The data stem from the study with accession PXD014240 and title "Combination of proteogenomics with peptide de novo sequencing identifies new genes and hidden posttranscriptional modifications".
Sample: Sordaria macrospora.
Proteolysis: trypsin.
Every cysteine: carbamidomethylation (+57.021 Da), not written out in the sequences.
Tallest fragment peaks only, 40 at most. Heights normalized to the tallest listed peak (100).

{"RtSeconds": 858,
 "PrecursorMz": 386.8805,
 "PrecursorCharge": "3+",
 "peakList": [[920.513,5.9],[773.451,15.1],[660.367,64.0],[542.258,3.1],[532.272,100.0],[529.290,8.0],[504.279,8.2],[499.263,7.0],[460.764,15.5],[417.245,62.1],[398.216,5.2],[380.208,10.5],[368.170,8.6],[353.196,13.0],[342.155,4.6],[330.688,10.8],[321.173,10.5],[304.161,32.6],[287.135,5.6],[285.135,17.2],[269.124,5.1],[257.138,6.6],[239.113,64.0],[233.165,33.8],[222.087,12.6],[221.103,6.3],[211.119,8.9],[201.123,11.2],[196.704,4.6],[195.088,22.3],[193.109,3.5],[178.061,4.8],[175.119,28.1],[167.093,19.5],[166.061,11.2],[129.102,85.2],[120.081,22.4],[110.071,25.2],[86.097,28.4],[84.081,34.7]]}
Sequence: THFIKDLER [99%]
Theoretical neutral mass: 1157.6193 Da | Backbone bonds with an ion: 8 of 8 | Neutral mass: 1157.620 Da | Order not shown by the fragments: none
Annotation: 84.081 imm K-NH3; 86.097 imm L/I; 110.071 imm H; 120.081 imm F; 175.119 y1; 211.119 a2; 221.103 b2-H2O; 239.113 b2; 257.138 int. HF-CO; 285.135 int. HF; 287.135 y2-NH3; 304.161 y2; 330.688 y5 2+; 353.196 y8 3+; 368.170 b3-H2O; 398.216 int. HFI; 417.245 y3; 460.764 y7 2+; 499.263 b4; 504.279 int. FIKD; 529.290 y8 2+; 532.272 y4; 660.367 y5; 773.451 y6; 920.513 y7